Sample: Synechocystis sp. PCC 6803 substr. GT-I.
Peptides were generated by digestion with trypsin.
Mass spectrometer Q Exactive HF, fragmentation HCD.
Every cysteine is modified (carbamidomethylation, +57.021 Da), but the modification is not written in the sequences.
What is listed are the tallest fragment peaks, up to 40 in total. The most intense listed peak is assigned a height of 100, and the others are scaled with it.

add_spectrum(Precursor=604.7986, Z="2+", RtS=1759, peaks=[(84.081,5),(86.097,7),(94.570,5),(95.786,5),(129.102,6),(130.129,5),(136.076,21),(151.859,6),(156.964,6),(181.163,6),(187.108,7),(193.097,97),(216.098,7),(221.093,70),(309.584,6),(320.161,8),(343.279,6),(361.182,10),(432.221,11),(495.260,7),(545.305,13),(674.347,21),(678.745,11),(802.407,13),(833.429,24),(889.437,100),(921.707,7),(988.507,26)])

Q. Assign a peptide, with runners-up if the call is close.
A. GYVSQELAGER, 0.99

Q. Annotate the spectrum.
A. y8 889.437, a2 193.097, b2 221.093, y9 988.507, y6 674.347, immonium Y 136.076, y5 545.305, y7 802.407, y4 432.221, y3 361.182, b3 320.161, int VS 187.108, immonium L/I 86.097, int SQ 216.098